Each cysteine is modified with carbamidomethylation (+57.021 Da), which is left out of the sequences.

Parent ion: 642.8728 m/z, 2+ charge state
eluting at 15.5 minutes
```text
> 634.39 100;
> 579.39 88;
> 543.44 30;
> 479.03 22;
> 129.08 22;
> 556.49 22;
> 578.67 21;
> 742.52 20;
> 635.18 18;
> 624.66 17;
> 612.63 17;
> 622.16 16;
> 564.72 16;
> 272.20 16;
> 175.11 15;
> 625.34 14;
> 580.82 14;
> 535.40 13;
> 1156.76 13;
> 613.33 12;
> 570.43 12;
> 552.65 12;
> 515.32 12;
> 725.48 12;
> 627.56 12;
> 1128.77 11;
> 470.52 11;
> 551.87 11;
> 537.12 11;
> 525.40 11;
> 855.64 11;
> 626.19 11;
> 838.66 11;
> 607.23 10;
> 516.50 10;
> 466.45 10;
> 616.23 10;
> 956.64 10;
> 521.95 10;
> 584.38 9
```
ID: KAETIGEKRPR 99%
Modifications: none; Precursor mass error: +0.1 ppm; Cleavages seen: 7 of 10; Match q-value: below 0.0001; Protein: High mobility group protein HMGI-C (Hmga2, P52927); Protein's organism: Mus musculus
Peaks accounted for:
- 543.44: b5
- 479.03: y8(2+)
- 556.49: y4
- 742.52: y6
- 272.20: y2
- 175.11: y1
- 1156.76: y10
- 725.48: y6-17
- 525.40: b5-18
- 855.64: y7
- 956.64: y8

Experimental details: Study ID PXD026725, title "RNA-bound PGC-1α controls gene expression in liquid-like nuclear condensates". Sample: Mus musculus. The study asks how the C-terminal domain of the transcriptional coactivator PGC-1α binds RNA and assembles protein complexes in muscle cells. Recombinant His-tagged PGC-1α CTD was used to pull down interacting proteins from C2C12 myotube nuclear extracts, with or without RNase treatment, against no-bait controls; TMT proteomics was also performed. enzyme=trypsin. MS2 resolution: low (0.5 m/z tolerance).